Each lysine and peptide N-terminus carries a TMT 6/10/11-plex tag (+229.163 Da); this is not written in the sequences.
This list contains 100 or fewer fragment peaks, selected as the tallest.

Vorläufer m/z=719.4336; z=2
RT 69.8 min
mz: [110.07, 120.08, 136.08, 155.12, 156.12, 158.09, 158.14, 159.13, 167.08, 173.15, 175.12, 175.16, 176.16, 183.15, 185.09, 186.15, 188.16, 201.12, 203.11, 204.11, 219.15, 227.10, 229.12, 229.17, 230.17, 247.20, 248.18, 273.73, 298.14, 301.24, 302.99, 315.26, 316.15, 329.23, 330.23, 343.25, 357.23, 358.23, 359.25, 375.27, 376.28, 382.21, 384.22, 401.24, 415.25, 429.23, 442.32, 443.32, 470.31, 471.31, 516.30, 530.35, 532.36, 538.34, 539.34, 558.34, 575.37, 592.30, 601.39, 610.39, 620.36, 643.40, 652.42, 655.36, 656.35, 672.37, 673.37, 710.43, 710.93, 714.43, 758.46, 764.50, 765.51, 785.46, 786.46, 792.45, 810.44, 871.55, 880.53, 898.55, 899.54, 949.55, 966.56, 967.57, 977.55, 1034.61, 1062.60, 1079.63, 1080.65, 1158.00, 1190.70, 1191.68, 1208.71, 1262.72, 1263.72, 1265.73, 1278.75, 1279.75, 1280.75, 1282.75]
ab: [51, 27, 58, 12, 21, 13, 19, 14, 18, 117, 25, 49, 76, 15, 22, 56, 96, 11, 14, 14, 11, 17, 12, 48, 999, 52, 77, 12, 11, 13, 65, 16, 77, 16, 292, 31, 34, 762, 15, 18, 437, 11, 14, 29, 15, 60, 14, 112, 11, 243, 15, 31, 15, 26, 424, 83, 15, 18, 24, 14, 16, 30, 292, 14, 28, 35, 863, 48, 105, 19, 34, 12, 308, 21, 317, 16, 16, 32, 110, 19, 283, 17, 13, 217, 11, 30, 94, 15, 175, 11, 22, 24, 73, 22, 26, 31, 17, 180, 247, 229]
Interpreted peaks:
| m/z | ion |
|---|---|
| 136.08 | Imm-Y |
| 201.12 | internal IS |
| 229.12 | internal DI |
| 230.17 | tag ion |
| 298.14 | internal ISD-H2O |
| 316.15 | internal ISD |
| 330.23 | a(1) |
| 358.23 | b(1) |
| 359.25 | y(1)-NH3 |
| 376.28 | y(1) |
| 429.23 | internal ISDI |
| 443.32 | a(2) |
| 471.31 | b(2) |
| 530.35 | a(3) |
| 539.34 | y(2) |
| 558.34 | b(3) |
| 652.42 | y(3) |
| 655.36 | b(4)-H2O |
| 656.35 | b(4)-NH3 |
| 673.37 | b(4) |
| 710.43 | prec-H2O(2+) |
| 710.93 | prec-NH3(2+) |
| 758.46 | a(5) |
| 765.51 | y(4) |
| 786.46 | b(5) |
| 871.55 | a(6) |
| 880.53 | y(5) |
| 899.54 | b(6) |
| 949.55 | y(6)-H2O |
| 967.57 | y(6) |
| 1034.61 | a(7) |
| 1062.60 | b(7) |
| 1080.65 | y(7) |
Sequence: QISDILYK [secure, 99%]
Explained intensity: 73%
Bond coverage: 7 of 7
Stretches of unproven order: none

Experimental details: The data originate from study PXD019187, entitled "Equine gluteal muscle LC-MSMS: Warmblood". Sample source (organism): Equus caballus. Recorded for this sample: strain: Warmblood; material: gluteus medius muscle; mixed groups: myofibrillar myopathy and control horses in one TMT10 set; extract: RIPA buffer protein extract, tryptic peptides. The peptides come from proteins digested with trypsin. The spectra were recorded on Q Exactive HF.